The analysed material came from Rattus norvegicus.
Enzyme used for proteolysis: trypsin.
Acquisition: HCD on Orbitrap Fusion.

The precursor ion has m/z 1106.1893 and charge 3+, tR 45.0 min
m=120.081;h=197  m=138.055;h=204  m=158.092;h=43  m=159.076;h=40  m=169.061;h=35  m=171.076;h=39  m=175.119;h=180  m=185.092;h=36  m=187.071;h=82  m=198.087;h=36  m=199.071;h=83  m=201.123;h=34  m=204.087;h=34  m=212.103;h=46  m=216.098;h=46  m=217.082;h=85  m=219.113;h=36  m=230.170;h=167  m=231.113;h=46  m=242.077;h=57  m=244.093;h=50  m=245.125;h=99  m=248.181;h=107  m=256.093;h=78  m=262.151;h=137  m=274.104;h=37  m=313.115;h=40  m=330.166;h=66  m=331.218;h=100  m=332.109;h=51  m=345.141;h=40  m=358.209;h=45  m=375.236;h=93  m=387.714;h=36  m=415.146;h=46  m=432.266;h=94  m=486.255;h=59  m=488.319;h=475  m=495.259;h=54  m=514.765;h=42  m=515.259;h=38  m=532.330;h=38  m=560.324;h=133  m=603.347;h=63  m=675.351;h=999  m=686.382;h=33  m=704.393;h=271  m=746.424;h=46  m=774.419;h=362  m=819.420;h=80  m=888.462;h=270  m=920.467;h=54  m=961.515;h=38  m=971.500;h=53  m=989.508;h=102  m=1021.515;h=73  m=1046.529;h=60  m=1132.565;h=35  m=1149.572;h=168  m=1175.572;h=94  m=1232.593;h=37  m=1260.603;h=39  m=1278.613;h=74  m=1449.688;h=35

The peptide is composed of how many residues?
Peptide length = 30 residues.

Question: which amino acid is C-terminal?
Arginine, i.e. R.

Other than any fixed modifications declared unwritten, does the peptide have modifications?
Yes, report a TMT 6/10/11-plex tag on the N-terminus.

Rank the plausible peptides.
  [TMT6plex]-TTQDVNTGEGSEFADSGIEGATTDTDLLSR	almost certain

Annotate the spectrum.
675.35 (b4); 488.32 (y4); 774.42 (b5); 704.39 (y6); 888.46 (b6); 120.08 (imm. F); 175.12 (y1); 1149.57 (y11); 230.17 (tag ion); 262.15 (y2); 560.32 (b3); 989.51 (b7); 331.22 (b1); 245.13 (y2-NH3); 432.27 (b2); 1175.57 (b9); 375.24 (y3); 217.08 (int SE); 199.07 (int SE-H2O); 187.07 (int GE); 819.42 (y7); 256.09 (int EGS-H2O); 1278.61 (y12); 1021.52 (y9); 330.17 (int TDL); 603.35 (y5); 1046.53 (b8); 920.47 (y8); 971.50 (b7-H2O); 332.11 (int DTD); 244.09 (int QD); 216.10 (int NT); 746.42 (a5); 358.21 (y3-NH3); 158.09 (y1-NH3); 159.08 (int TG); 345.14 (int TQD); 1260.60 (y12-H2O); 532.33 (a3); 961.52 (a7); 274.10 (int EGS); 1232.59 (b10); 198.09 (int NT-H2O); 219.11 (int FA); 169.06 (int GE-H2O); 201.12 (int LS); 686.38 (y6-H2O)